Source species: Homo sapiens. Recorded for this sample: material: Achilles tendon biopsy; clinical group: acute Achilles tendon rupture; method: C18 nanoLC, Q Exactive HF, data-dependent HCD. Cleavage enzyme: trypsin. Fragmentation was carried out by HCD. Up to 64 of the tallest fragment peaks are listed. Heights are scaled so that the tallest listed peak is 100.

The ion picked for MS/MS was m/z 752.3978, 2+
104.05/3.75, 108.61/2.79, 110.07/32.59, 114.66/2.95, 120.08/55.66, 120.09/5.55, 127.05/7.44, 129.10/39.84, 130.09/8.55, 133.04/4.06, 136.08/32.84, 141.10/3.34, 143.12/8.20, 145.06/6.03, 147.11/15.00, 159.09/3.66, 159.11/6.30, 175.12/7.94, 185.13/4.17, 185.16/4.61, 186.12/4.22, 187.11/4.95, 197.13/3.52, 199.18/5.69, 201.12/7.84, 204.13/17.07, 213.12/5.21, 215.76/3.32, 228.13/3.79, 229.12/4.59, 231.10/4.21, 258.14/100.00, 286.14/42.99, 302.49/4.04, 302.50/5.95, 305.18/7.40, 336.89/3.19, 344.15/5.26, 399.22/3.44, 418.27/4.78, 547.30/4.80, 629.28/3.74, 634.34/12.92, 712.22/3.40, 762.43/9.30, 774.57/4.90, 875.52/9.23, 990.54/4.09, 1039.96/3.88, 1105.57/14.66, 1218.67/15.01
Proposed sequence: [+57.0215]-DLLDDLKSELTGK - tentative, 60%; else D[+57.0215]LLDDLKSELTGK - speculative, 10%
The site of the modification is ambiguous.
Neutral mass: 1502.781 Da
Explained peaks, assuming the first: 258.14 -> a2 | 286.14 -> b2 | 129.10 -> y1-H2O | 204.13 -> y2 | 1218.67 -> y11 | 147.11 -> y1 | 1105.57 -> y10 | 634.34 -> y6 | 762.43 -> y7 | 875.52 -> y8 | 130.09 -> y1-NH3 | 201.12 -> int. LD-CO | 305.18 -> y3 | 145.06 -> a1 | 344.15 -> int. LDD | 187.11 -> y2-NH3 | 547.30 -> y5 | 418.27 -> y4 | 229.12 -> int. LD | 186.12 -> y2-H2O | 990.54 -> y9 | 629.28 -> b5 | 399.22 -> b3